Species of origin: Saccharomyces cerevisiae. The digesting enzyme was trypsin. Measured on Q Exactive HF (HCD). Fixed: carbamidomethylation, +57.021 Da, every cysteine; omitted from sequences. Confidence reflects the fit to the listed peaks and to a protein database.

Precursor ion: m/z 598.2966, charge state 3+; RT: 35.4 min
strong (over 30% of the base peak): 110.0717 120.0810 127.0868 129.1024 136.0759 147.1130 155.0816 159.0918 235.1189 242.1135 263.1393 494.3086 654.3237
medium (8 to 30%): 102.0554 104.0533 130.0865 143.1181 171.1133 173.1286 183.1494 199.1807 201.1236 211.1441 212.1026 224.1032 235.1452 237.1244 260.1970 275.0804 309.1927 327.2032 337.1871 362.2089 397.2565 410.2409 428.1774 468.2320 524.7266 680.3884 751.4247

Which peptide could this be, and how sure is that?
GPSLMPGGSEEAWPHIK
Reliability: 0.99

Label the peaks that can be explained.
imm. E = 102.0554 | imm. M = 104.0533 | imm. H = 110.0717 | a2 = 127.0868 | y1-18 = 129.1024 | y1-17 = 130.0865 | y1 = 147.1130 | b2 = 155.0816 | imm. W = 159.0918 | SL-28 internal = 173.1286 | SL internal = 201.1236 | PGG internal = 212.1026 | b3-18 = 224.1032 | PH internal = 235.1189 | b3 = 242.1135 | y2 = 260.1970 | b4-18 = 337.1871 | y3 = 397.2565 | PGGSE internal = 428.1774 | b5-18 = 468.2320 | y4 = 494.3086 | y12^2 = 654.3237 | y5 = 680.3884 | y6 = 751.4247

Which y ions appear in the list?
y1, y2, y3, y4, y5, y6 and y12.

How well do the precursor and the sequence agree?
The error is +3.7 ppm relative to the theoretical m/z of 598.2944.

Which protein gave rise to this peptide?
6-phosphogluconate dehydrogenase, decarboxylating 1 (GND1, P38720), residues 137 to 153.

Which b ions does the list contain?
b2 and b3.